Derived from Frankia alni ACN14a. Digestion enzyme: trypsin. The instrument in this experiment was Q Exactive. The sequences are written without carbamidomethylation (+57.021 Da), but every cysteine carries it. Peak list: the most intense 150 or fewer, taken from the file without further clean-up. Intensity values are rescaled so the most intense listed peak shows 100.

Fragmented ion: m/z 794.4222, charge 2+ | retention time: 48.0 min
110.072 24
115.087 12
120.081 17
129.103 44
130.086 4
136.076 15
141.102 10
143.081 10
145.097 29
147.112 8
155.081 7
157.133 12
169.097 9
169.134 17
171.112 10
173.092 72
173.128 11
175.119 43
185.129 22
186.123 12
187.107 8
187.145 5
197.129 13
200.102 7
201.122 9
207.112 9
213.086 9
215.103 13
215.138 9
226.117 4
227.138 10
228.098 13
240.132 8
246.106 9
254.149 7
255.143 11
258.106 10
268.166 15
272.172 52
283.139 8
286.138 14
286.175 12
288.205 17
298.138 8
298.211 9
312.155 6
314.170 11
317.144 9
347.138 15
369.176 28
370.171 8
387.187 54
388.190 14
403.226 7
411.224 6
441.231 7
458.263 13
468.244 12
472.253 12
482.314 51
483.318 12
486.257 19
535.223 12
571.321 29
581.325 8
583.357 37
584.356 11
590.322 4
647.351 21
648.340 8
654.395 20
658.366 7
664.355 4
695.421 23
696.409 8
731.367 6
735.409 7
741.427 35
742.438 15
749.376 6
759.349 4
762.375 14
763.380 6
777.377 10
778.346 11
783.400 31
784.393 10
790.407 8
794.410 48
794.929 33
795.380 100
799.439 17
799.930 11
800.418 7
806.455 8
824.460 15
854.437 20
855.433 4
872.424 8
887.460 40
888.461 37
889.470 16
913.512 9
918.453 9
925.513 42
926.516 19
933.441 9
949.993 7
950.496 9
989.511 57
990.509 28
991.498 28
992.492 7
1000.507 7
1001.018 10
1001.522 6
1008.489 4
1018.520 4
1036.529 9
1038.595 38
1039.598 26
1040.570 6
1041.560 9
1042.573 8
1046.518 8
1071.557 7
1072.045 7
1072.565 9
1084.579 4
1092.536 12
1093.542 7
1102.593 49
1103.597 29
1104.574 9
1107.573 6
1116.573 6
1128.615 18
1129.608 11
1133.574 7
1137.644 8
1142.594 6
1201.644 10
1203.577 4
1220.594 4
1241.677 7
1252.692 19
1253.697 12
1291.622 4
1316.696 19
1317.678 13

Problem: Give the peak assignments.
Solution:
175.119	y(1)+ +R
272.172	y(2)+ +P
482.314	y(4)+ +PI
583.357	y(5)+ +T
654.395	y(6)+ +A
741.427	y(7)+ +S
989.511	y(9)+ +TM(ox)
1102.593	y(10)+ +L
173.092	b(2)+ +TA
387.187	b(4)+ +VD
486.257	b(5)+ +V
255.143	y(2)-NH3+
824.460	y(8)-CH4SO+
925.513	y(9)-CH4SO+
1038.595	y(10)-CH4SO+
1084.579	y(10)-H2O+
1252.692	y(12)-CH4SO+
155.081	b(2)-H2O+
254.149	b(3)-H2O+
369.176	b(4)-H2O+
468.244	b(5)-H2O+
581.325	b(6)-H2O+
145.097	a(2)+
458.263	a(5)+
286.138	internal AVD
314.170	internal VDV
388.190	b(4)+ 13C
483.318	y(4)+ 13C
584.356	y(5)+ 13C
926.516	y(9)-CH4SO+ 13C
990.509	y(9)+ 13C
1039.598	y(10)-CH4SO+ 13C
1103.597	y(10)+ 13C
1253.697	y(12)-CH4SO+ 13C

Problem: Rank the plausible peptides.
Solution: TAVDVLTM(ox)SATPIPR - 99%

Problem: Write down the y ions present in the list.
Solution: y1, y2, y4, y5, y6, y7, y9 and y10.

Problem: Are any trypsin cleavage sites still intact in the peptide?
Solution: No.

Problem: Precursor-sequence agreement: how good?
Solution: The m/z calculates to 794.4242, so the error is -2.5 ppm.

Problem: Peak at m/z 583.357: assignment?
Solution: The m/z 583.357 peak is y(5)+, meaning the last 5 residues (TPIPR), charge 1+.